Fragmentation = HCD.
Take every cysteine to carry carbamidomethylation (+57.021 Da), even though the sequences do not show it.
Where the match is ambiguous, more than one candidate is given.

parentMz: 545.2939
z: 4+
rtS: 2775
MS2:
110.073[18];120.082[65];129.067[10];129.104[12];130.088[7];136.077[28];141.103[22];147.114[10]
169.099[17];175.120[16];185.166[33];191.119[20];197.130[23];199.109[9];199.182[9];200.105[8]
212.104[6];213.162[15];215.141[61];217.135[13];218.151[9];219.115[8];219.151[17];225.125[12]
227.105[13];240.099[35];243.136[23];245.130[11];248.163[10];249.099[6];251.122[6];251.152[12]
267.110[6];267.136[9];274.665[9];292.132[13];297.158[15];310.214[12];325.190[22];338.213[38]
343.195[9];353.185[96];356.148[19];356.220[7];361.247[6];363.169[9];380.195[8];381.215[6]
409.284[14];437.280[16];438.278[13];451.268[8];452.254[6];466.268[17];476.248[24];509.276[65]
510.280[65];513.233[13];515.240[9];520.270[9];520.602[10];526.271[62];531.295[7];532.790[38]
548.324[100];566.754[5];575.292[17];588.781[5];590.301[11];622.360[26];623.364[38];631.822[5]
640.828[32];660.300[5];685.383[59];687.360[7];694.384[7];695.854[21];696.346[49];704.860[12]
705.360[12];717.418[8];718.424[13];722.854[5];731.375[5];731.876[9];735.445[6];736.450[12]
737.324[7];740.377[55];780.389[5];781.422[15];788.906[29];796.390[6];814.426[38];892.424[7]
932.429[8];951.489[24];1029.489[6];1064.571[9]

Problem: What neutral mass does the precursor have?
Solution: Taking the proton mass 1.00728 off the m/z and then multiplying by 4 gives 2177.146 Da.

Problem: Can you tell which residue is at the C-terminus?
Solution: Arginine (R).

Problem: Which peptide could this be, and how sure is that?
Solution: ELLVFPAQTDLHEHPLYR, 99%

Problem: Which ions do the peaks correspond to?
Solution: 175.12 y1, 451.27 y3, 548.32 y4, 274.67 y4++, 685.38 y5, 343.20 y5++, 814.43 y6, 951.49 y7, 476.25 y7++, 1064.57 y8, 532.79 y8++, 590.30 y9++, 640.83 y10++, 704.86 y11++, 740.38 y12++, 788.91 y13++, 526.27 y13+++, 575.29 y14+++, 243.14 b2, 356.22 b3, 531.30 y4-NH3, 631.82 y10-H2O++, 695.85 y11-H2O++, 696.35 y11-NH3++, 731.38 y12-H2O++, 780.39 y13-NH3++, 225.13 b2-H2O, 338.21 b3-H2O, 437.28 b4-H2O, 215.14 a2, 141.10 internal PA-CO, 169.10 internal PA, 185.17 internal LV-CO, 200.11 internal AQ, 213.16 internal LV, 217.14 internal FP-CO, 245.13 internal FP, 249.10 internal HE-H2O, 251.15 internal LH, 267.11 internal HE, 297.16 internal PAQ, 380.20 internal LHE, 513.23 internal PAQTD, 110.07 imm(H), 120.08 imm(F), 136.08 imm(Y), 705.36 y11++ isotope, 731.88 y12-H2O++ isotope